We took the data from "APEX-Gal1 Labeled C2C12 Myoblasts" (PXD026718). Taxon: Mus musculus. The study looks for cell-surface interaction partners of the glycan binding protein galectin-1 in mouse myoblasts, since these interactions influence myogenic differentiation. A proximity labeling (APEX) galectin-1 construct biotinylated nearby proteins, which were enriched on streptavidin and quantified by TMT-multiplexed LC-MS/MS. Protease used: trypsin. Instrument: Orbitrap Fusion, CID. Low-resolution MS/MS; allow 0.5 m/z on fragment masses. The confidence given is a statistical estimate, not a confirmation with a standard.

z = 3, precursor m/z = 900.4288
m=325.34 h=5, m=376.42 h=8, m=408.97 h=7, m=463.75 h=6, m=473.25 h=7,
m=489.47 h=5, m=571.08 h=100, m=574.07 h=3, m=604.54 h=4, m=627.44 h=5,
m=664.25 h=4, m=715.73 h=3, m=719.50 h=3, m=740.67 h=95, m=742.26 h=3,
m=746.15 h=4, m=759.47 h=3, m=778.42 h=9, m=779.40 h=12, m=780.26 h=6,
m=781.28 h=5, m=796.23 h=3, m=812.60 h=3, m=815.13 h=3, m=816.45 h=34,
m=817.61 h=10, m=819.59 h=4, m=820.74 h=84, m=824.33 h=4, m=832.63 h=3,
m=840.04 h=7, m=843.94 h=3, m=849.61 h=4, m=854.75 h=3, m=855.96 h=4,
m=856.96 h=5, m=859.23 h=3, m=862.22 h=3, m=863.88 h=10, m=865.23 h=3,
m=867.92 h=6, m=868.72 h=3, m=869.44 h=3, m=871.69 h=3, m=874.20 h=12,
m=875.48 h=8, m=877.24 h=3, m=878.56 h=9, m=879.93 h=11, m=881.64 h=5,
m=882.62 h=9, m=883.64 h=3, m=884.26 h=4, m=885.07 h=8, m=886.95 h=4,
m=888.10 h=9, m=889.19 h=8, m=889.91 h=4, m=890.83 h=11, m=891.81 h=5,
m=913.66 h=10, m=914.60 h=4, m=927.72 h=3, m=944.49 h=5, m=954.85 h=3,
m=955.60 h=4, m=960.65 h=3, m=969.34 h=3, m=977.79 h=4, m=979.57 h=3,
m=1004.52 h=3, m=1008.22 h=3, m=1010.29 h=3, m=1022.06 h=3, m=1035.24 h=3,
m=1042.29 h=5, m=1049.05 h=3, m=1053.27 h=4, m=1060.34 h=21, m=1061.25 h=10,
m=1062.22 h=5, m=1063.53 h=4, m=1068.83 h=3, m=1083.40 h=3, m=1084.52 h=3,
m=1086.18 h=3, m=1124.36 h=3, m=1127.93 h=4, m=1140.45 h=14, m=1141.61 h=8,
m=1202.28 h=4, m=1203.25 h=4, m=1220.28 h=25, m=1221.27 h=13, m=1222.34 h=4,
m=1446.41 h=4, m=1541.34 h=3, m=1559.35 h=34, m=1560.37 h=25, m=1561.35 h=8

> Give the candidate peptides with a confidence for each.
- LDSEEGDGAWC[Carbamidomethyl]PEIPVQPDDLK[TMT6plex] | 99%

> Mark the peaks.
* 376.42 = y1
* 571.08 = y8++
* 574.07 = b5
* 740.67 = y11++
* 746.15 = b7
* 816.45 = y5
* 817.61 = y5 13C
* 820.74 = y12++
* 874.20 = b9
* 878.56 = b16++
* 913.66 = y13++
* 944.49 = y6
* 1042.29 = b10-H2O
* 1060.34 = b10
* 1061.25 = b10 13C
* 1063.53 = y17++
* 1127.93 = y18++
* 1140.45 = y8
* 1141.61 = y8 13C
* 1220.28 = b11
* 1221.27 = b11 13C
* 1446.41 = b13
* 1559.35 = b14
* 1560.37 = b14 13C